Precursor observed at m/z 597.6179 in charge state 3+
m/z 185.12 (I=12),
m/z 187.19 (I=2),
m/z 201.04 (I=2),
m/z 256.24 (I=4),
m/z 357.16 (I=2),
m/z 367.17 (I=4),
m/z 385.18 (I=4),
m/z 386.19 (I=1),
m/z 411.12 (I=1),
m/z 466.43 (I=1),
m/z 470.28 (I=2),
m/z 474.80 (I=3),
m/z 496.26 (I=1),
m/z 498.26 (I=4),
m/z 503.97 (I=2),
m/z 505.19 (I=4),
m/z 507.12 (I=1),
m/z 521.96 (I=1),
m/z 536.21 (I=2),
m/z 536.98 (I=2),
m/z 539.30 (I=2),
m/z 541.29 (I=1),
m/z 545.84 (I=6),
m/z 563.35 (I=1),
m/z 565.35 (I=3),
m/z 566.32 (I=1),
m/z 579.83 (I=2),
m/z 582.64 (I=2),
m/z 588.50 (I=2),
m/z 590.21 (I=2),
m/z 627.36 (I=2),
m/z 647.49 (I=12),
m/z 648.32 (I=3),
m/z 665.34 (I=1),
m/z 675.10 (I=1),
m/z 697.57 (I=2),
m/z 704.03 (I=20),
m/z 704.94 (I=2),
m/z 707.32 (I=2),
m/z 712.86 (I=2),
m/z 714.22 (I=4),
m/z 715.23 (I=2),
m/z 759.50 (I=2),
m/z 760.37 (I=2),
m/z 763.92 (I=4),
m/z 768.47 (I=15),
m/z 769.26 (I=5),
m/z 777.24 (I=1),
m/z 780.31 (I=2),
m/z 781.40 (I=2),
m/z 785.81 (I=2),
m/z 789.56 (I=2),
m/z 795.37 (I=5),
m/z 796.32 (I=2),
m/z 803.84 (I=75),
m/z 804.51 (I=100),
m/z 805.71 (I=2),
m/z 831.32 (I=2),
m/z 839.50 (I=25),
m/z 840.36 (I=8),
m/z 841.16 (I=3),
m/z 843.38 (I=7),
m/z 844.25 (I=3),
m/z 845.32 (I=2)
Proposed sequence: LAAELNHAQESMEGYK [almost certain, 99%]
Modifications: none | Chemical formula: C76H119N21O27S | Precursor mass error: +0.8 ppm | Share of listed intensity explained: 49% | Bond coverage: 8 of 15 | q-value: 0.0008 | Measured neutral mass: 1789.832 Da | Order taken from the database: H7-Q9, S11-K16
Matched peaks:
y14 2+	803.84
y15 2+	839.50
y12 2+ or b13-H2O 2+	704.03
y13 2+	768.47
b2	185.12
y11 2+	647.49
y7	843.38
b4	385.18
b5	498.26
b3	256.24
y6	714.22
b9 2+	474.80
y7 isotope	844.25
b10 2+	539.30
y10 2+	590.21
y6 isotope	715.23
b4 isotope	386.19

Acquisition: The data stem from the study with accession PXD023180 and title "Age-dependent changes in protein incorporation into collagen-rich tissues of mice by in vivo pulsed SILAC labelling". The sample was sourced from Mus musculus. Proteins were subjected to digestion with trypsin. Peptides were fragmented with CID. Fragment masses are of low resolution, good to about 0.5 m/z.